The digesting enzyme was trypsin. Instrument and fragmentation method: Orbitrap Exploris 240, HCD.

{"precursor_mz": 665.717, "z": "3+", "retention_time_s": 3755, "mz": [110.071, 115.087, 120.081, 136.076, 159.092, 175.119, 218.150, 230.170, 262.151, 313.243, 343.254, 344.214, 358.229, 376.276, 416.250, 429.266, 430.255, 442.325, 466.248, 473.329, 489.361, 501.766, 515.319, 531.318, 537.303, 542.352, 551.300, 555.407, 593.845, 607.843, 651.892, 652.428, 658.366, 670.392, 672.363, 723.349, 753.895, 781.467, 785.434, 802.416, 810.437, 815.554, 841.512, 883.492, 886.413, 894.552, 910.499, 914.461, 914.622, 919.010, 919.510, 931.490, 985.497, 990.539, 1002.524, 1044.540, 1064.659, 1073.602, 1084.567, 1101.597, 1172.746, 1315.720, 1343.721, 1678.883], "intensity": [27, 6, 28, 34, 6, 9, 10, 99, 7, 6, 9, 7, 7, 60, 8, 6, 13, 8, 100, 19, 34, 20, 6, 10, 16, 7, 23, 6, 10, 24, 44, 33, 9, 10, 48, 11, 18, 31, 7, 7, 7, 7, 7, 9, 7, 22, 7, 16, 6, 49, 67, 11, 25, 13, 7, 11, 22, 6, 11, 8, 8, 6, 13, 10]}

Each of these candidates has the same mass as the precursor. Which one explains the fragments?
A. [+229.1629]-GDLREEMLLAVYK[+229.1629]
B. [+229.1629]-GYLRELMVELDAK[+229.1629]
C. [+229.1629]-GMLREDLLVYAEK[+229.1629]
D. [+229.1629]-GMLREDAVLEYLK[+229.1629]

Answer: D
Totals of matched b and y ions: 2 for A, 2 for B, 7 for C and 19 for D.

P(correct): 99%
Fragment matches: 136.076 imm(Y); 230.170 cleaved tag; 344.214 b4++; 376.276 y1; 466.248 b6++; 489.361 y2; 501.766 b7++; 531.318 b3; 551.300 b8++; 607.843 b9++; 652.428 y3; 670.392 b4-NH3; 672.363 b10++; 753.895 b11++; 781.467 y4; 810.437 b12++; 894.552 y5; 914.461 b6-NH3; 931.490 b6; 985.497 b7-NH3; 1002.524 b7; 1064.659 y7; 1073.602 a8; 1084.567 b8-NH3; 1101.597 b8; 1315.720 a10; 1343.721 b10